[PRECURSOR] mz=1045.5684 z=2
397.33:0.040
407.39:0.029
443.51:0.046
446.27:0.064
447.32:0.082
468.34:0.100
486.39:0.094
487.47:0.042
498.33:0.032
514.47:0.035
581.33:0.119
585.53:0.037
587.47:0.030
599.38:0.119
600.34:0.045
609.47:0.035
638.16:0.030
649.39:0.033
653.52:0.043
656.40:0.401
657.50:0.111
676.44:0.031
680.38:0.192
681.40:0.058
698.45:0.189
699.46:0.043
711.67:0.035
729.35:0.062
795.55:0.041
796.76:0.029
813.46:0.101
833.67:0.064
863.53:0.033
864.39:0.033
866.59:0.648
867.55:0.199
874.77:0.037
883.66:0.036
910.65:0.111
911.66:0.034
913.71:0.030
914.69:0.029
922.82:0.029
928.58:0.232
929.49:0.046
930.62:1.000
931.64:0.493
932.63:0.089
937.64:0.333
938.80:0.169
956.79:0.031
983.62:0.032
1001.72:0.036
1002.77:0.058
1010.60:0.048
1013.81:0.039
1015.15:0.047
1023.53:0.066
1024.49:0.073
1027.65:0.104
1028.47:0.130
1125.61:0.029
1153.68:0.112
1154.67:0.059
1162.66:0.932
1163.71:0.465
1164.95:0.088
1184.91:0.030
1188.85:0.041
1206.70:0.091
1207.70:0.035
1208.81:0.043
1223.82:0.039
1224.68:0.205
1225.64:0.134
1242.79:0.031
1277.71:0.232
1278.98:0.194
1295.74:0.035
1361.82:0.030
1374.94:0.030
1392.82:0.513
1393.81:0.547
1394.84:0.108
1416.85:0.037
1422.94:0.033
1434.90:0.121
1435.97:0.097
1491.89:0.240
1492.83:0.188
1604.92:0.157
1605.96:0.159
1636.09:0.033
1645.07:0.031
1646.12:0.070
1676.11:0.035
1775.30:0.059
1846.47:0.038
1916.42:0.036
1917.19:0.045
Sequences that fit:
1) EATLALVDDPQAPLPLEAAR: probable
Modified residues: none
Bonds covered: 10 of 19
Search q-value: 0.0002
Source protein: Tetratricopeptide repeat protein (MXAN_0945, Q1DDR7)
Residues: 215-234
Precursor neutral mass: 2089.122 Da
Ion assignments:
  446.27 y4
  656.40 y6
  866.59 y8
  937.64 y9
  1162.66 y11
  1277.71 y12
  1392.82 y13
  1491.89 y14
  1604.92 y15
  1676.11 y16
  486.39 b5
  599.38 b6
  698.45 b7
  813.46 b8
  928.58 b9
  1153.68 b11
  1224.68 b12
  1434.90 b14
  1645.07 b16
  397.33 b4-H2O
  468.34 b5-H2O
  581.33 b6-H2O
  680.38 b7-H2O
  795.55 b8-H2O
  910.65 b9-H2O
  1206.70 b12-H2O
  1416.85 b14-H2O
  1125.61 a11
  487.47 b5 M+1
  600.34 b6 M+1
  657.50 y6 M+1
  699.46 b7 M+1
  867.55 y8 M+1
  911.66 b9-H2O M+1
  929.49 b9 M+1
  938.80 y9 M+1
  1154.67 b11 M+1
  1163.71 y11 M+1
  1225.64 b12 M+1
  1393.81 y13 M+1
  1435.97 b14 M+1
  1492.83 y14 M+1
  1605.96 y15 M+1

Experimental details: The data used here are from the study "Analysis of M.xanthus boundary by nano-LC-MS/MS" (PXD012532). The sample is from Myxococcus xanthus DK 1622. The sample: strain: DK1622; material: colony cells from interaction zone; medium: CTT agar (1.5%); pairing: wild type with wild type (non-boundary); genotype: wild type. The proteins underwent trypsin digestion. The mass spectrometer used was LTQ Orbitrap Velos, with CID as the fragmentation method. MS2 resolution: low (0.5 m/z tolerance).